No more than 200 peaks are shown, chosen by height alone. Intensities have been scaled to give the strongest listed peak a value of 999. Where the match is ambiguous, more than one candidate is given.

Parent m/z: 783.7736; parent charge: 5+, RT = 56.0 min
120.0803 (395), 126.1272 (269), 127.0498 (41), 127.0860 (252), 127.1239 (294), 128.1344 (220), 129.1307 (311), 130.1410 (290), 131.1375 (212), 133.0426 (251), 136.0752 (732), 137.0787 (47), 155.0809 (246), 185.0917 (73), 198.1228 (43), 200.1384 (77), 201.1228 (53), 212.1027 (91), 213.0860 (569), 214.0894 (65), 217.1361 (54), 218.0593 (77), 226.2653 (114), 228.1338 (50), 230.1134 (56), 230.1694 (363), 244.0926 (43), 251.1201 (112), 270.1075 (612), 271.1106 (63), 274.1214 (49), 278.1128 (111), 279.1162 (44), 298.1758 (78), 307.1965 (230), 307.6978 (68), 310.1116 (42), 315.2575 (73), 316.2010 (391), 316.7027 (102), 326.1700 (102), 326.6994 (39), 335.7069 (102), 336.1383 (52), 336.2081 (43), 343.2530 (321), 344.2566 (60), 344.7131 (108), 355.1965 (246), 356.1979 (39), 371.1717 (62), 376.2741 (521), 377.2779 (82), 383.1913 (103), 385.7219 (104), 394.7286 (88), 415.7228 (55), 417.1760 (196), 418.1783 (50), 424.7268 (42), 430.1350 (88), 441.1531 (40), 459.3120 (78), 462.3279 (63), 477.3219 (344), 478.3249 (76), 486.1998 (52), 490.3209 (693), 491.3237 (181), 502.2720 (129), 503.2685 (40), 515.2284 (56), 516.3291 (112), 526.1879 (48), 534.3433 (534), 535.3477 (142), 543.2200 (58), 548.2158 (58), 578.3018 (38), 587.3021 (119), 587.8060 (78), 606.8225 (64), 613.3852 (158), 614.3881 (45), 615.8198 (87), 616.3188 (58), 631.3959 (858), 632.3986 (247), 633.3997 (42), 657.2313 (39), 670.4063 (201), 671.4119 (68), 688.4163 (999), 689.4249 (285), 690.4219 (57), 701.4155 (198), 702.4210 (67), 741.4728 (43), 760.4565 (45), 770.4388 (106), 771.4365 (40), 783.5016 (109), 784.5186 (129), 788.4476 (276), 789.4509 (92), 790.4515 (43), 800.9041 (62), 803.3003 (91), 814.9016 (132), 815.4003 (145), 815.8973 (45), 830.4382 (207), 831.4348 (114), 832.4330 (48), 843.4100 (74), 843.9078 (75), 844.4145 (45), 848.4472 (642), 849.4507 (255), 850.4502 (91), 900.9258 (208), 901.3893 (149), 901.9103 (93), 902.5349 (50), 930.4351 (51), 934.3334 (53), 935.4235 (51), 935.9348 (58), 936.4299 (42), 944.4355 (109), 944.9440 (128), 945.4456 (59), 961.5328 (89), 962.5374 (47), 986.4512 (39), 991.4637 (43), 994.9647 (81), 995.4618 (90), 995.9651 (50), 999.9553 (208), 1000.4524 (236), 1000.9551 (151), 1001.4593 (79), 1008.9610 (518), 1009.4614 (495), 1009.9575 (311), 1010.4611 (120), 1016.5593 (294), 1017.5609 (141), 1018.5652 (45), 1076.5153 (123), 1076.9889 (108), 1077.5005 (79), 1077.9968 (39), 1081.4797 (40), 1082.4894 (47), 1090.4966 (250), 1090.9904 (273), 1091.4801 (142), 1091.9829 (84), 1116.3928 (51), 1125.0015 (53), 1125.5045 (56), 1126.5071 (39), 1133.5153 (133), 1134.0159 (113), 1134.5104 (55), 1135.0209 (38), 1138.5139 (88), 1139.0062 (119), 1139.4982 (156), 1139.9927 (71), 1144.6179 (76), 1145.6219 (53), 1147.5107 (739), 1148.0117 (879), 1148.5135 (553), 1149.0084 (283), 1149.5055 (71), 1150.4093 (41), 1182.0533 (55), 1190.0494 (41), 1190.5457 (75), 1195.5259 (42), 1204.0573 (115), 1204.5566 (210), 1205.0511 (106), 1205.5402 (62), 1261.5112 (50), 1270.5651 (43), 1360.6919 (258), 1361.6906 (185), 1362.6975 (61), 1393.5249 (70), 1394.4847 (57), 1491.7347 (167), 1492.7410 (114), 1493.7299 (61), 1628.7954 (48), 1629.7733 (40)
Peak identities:
| m/z | ion |
|---|---|
| 120.08 | imm. F |
| 126.13 | reporter ion |
| 127.09 | internal-GP-CO |
| 127.12 | reporter ion |
| 128.13 | reporter ion |
| 129.13 | reporter ion |
| 130.14 | reporter ion |
| 131.14 | reporter ion |
| 133.04 | imm. C(cam) |
| 136.08 | imm. Y |
| 137.08 | imm. Y iso1 |
| 155.08 | internal-GP |
| 185.09 | internal-PD-CO |
| 200.14 | internal-NI-CO |
| 201.12 | internal-SL |
| 212.10 | internal-PN |
| 213.09 | internal-PD |
| 214.09 | internal-PD iso1 |
| 218.06 | internal-C(+57.02)G |
| 228.13 | internal-NI |
| 230.11 | internal-QT |
| 230.17 | tag ion |
| 244.09 | internal-DQ |
| 251.12 | internal-MF-CO |
| 270.11 | internal-GPD |
| 271.11 | internal-GPD iso1 |
| 274.12 | internal-IC(+57.02) |
| 278.11 | internal-YN |
| 279.12 | internal-MF |
| 307.20 | y4-H2O²⁺ |
| 307.70 | y4-H2O²⁺ iso1 |
| 310.11 | internal-HGD |
| 315.26 | a1 |
| 316.20 | y4²⁺ |
| 316.70 | y4²⁺ iso1 |
| 326.17 | internal-PDI |
| 335.71 | y5-H2O²⁺ |
| 336.14 | internal-MFG |
| 336.21 | y5-H2O²⁺ iso1 |
| 343.25 | b1 |
| 344.26 | b1 iso1 |
| 344.71 | y5²⁺ |
| 376.27 | y1 |
| 377.28 | y1 iso1 |
| 383.19 | internal-GPDI |
| 415.72 | y6-H2O²⁺ |
| 417.18 | internal-FGPD |
| 418.18 | internal-FGPD iso1 |
| 424.73 | y6²⁺ |
| 441.15 | internal-DMHG |
| 459.31 | y2-H2O |
| 462.33 | a2 |
| 477.32 | y2 |
| 478.32 | y2 iso1 |
| 486.20 | internal-PDIC(+57.02) |
| 490.32 | b2 |
| 491.32 | b2 iso1 |
| 516.33 | y3-H2O |
| 534.34 | y3 |
| 535.35 | y3 iso1 |
| 543.22 | internal-PDIC(+57.02)G |
| 578.30 | y9-H2O²⁺ |
| 613.39 | y4-H2O |
| 614.39 | y4-H2O iso1 |
| 615.82 | y10²⁺ |
| 616.32 | y10²⁺ iso1 |
| 631.40 | y4 |
| 632.40 | y4 iso1 |
| 633.40 | y4 iso2 |
| 670.41 | y5-H2O |
| 671.41 | y5-H2O iso1 |
| 688.42 | y5 |
| 689.42 | y5 iso1 |
| 690.42 | y5 iso2 |
| 701.42 | b4 |
| 702.42 | b4 iso1 |
| 760.46 | a5 |
| 770.44 | b5-H2O |
| 771.44 | b5-H2O iso1 |
| 788.45 | b5 |
| 789.45 | b5 iso1 |
| 790.45 | b5 iso2 |
| 814.90 | b12²⁺ |
| 815.40 | b12²⁺ iso1 |
| 815.90 | b12²⁺ iso2 |
| 830.44 | y6-H2O |
| 831.43 | y6-H2O iso1 |
| 832.43 | y6-H2O iso2 |
| 843.41 | b13²⁺ |
| 843.91 | b13²⁺ iso1 |
| 844.41 | b13²⁺ iso2 |
| 848.45 | y6 |
| 849.45 | y6 iso1 |
| 850.45 | y6 iso2 |
| 900.93 | b14²⁺ |
| 944.44 | b15²⁺ |
| 944.94 | b15²⁺ iso1 |
| 945.45 | b15²⁺ iso2 |
| 961.53 | y7 |
| 962.54 | y7 iso1 |
| 999.96 | b16-H2O²⁺ |
| 1000.45 | b16-H2O²⁺ iso1 |
| 1000.96 | b16-H2O²⁺ iso2 |
| 1001.46 | b16-H2O²⁺ iso3 |
| 1008.96 | b16²⁺ |
| 1009.46 | b16²⁺ iso1 |
| 1009.96 | b16²⁺ iso2 |
| 1010.46 | b16²⁺ iso3 |
| 1016.56 | b7 |
| 1017.56 | b7 iso1 |
| 1018.57 | b7 iso2 |
| 1081.48 | b17-H2O²⁺ |
| 1090.50 | b17²⁺ |
| 1090.99 | b17²⁺ iso1 |
| 1138.51 | b18-H2O²⁺ |
| 1139.01 | b18-H2O²⁺ iso1 |
| 1139.50 | b18-H2O²⁺ iso2 |
| 1139.99 | b18-H2O²⁺ iso3 |
| 1144.62 | b8 |
| 1145.62 | b8 iso1 |
| 1147.51 | b18²⁺ |
| 1148.01 | b18²⁺ iso1 |
| 1148.51 | b18²⁺ iso2 |
| 1149.01 | b18²⁺ iso3 |
| 1204.06 | b19²⁺ |
| 1204.56 | b19²⁺ iso1 |
| 1205.05 | b19²⁺ iso2 |
| 1360.69 | b10 |
| 1361.69 | b10 iso1 |
| 1362.70 | b10 iso2 |
| 1491.73 | b11 |
| 1492.74 | b11 iso1 |
| 1628.80 | b12 |
ID: (+229.16)-LFPNSLDQTDMHGDSEYNIMFGPDIC(+57.02)GPGTK(+229.16)
Est. probability: 99%
Next best: none close
Modified residues: a TMT 6/10/11-plex tag on the N-terminus, carbamidomethylation on C26 and a TMT 6/10/11-plex tag on K31 | Calculated monoisotopic mass: 3913.8367 Da | Precursor error: -1.3 ppm | Backbone bonds with an ion: 24 of 30 | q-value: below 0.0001 | Measured neutral mass: 3913.832 Da

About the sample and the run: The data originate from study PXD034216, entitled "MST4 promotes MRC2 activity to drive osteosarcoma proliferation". The sample comes from Homo sapiens. The digestion used trypsin. Spectra from Orbitrap Fusion, fragmentation method HCD.